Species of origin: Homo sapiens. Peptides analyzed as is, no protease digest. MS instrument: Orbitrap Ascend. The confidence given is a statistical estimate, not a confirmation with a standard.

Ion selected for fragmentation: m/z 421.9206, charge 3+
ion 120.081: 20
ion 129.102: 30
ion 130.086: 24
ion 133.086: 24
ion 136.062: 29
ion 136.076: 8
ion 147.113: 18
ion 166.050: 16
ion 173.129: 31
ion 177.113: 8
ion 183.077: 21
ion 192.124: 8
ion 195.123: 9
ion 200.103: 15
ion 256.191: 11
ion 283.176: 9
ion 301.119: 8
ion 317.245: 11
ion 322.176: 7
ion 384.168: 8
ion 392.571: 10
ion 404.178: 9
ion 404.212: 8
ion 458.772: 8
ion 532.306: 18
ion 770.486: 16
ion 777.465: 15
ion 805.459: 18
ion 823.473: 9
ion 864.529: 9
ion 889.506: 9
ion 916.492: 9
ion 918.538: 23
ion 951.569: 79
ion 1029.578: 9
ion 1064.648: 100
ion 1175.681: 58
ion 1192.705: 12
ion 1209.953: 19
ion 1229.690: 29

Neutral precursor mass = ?
With 1.00728 as the proton mass, (m/z − 1.00728) × 3 = 1262.740 Da.

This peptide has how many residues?
Residue count: 11.

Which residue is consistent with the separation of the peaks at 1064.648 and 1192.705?
The distance between the peaks is 128.057, which fits the residue mass of glutamine (Q), 128.059.

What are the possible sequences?
AQLSTIRSFLK
Reliability: very strong

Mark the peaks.
120.08 = imm. F, 129.10 = y1-18, 130.09 = y1-17, 147.11 = y1, 183.08 = b2-17, 200.10 = b2, 864.53 = y7, 951.57 = y8, 1064.65 = y9, 1175.68 = y10-17, 1192.71 = y10

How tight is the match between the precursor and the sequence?
The calculated value is m/z 421.9188, and the resulting error is +4.2 ppm.

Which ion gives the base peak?
That's y9 at m/z 1064.648, in other words the last 9 residues (LSTIRSFLK), charge 1+.

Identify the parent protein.
Eukaryotic translation initiation factor 3 subunit L (EIF3L, Q9Y262), residues 455 to 465.